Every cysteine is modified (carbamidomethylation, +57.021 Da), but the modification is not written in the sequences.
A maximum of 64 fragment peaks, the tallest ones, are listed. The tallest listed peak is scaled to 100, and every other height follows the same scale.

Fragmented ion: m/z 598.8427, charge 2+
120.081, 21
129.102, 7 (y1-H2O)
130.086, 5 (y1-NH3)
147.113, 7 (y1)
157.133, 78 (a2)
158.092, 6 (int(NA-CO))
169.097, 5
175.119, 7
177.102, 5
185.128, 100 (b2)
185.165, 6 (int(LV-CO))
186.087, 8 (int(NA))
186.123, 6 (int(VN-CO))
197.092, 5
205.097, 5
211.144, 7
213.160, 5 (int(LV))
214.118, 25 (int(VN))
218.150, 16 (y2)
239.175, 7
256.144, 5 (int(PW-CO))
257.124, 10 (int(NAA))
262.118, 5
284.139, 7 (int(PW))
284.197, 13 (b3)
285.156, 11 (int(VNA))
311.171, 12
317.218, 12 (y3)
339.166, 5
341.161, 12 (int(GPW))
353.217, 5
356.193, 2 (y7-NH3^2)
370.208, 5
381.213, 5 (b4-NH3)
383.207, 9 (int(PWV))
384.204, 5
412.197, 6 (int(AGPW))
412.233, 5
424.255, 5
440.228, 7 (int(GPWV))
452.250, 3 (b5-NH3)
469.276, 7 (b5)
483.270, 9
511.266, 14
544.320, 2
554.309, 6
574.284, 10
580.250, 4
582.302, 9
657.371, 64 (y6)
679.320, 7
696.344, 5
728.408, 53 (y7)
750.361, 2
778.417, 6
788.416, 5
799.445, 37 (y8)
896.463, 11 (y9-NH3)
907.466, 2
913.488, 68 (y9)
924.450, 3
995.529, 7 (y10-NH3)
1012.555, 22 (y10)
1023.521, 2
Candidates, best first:
1) ALVNAAGPWVAK - 0.99
Elemental formula: C56H89N15O14 | Theoretical neutral mass: 1195.6713 Da | Precursor error: -0.4 ppm | Share of listed intensity explained: 76% | Cleavages seen: 8 of 11 | Precursor neutral mass: 1195.671 Da | Residues the ladder does not order: A1-L2, G7-W9

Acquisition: Peptides were generated by digestion with trypsin. MS/MS acquired on Q Exactive HF.